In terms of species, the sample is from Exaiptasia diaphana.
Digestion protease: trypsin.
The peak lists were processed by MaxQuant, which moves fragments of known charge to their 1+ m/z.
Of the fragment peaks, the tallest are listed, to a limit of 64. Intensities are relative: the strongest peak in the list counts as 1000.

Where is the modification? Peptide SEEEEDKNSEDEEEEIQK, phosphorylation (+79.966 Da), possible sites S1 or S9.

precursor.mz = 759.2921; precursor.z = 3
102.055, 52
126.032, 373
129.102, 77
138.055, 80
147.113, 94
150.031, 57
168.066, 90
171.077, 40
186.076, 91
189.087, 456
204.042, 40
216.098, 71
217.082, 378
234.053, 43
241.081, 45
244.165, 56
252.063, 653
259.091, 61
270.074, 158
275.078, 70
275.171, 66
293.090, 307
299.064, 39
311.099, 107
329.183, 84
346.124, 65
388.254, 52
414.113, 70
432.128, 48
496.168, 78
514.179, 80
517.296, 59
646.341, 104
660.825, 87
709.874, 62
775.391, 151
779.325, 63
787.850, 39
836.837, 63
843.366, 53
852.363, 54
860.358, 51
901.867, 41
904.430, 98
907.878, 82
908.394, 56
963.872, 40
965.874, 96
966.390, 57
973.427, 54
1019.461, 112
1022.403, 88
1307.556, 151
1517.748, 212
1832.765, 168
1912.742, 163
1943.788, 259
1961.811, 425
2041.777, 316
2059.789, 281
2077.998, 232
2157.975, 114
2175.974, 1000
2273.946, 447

Modification site S9, peptide SEEEEDKNS(ph)EDEEEEIQK. It is S9, and not S1, that fits b2 at 217.082, y15²⁺ at 965.874 and y16 at 2059.789.

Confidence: almost certain, 99%
Ion assignments: 102.055 (immonium E), 129.102 (y1-H2O), 147.113 (y1), 189.087 (a2), 217.082 (b2), 275.171 (y2), 346.124 (b3), 388.254 (y3), 517.296 (y4), 646.341 (y5), 775.391 (y6), 779.325 (y12²⁺), 787.850 (y13-H3PO4²⁺), 836.837 (y13²⁺), 852.363 (y14-H3PO4²⁺), 904.430 (y7), 965.874 (y15²⁺), 1019.461 (y8), 1832.765 (y15-H3PO4), 1912.742 (y15-H2O), 1961.811 (y16-H3PO4), 2041.777 (y16-H2O), 2059.789 (y16)